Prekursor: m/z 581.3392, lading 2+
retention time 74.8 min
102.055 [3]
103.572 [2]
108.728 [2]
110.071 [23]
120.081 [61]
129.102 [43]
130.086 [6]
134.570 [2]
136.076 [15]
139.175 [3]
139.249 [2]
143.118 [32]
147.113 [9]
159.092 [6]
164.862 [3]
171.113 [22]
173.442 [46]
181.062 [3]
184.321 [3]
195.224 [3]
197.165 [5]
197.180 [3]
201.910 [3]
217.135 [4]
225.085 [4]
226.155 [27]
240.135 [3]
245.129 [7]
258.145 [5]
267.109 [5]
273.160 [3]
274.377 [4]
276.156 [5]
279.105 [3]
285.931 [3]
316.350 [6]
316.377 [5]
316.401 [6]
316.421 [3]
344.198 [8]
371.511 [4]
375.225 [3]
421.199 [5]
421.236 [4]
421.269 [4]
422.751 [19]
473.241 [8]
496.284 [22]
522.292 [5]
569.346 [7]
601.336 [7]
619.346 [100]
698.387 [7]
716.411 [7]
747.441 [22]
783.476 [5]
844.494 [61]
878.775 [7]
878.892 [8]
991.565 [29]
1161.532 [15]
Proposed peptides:
- AVFPKPFVEK 0.99
Modified residues: none | Error: +3.8 ppm | Bonds covered: 8 of 9 | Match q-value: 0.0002
Ions assigned:
m/z 102.055: Imm-E
m/z 120.081: Imm-F
m/z 129.102: y1-H2O
m/z 130.086: y1-NH3
m/z 143.118: a2
m/z 147.113: y1
m/z 171.113: b2
m/z 217.135: int(FP-CO)
m/z 226.155: int(PK)
m/z 245.129: int(FP)
m/z 258.145: y2-H2O
m/z 276.156: y2
m/z 344.198: int(VFP)
m/z 375.225: y3
m/z 422.751: y7^2
m/z 473.241: int(PFVE)
m/z 496.284: y8^2
m/z 522.292: y4
m/z 569.346: int(PKPFV)
m/z 601.336: y5-H2O
m/z 619.346: y5
m/z 698.387: int(PKPFVE)
m/z 747.441: y6
m/z 844.494: y7
m/z 991.565: y8

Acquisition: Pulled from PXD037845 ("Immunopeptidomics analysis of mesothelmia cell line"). Material from Homo sapiens was analysed. HLA class I immunopeptidome of a patient-derived epithelioid mesothelioma cell line, explored to find candidate tumor antigens (cancer testis antigens, endogenous retrovirus-derived and modified peptides) for vaccines. HLA-I peptides were immunoprecipitated from one cell line and fractionated into 10 pooled RP-HPLC fractions, each analysed by LC-MS/MS. Cryomilled cells lysed in IGEPAL buffer; HLA-I complexes captured with W6/32 antibody, eluted with 10% acetic acid, RP-HPLC fractionated into 48 fractions concatenated to 10; nanoLC C18 Orbitrap Fusion DDA, HCD, no enzyme. The peptides were analyzed without enzymatic digestion. MS used: Orbitrap Fusion.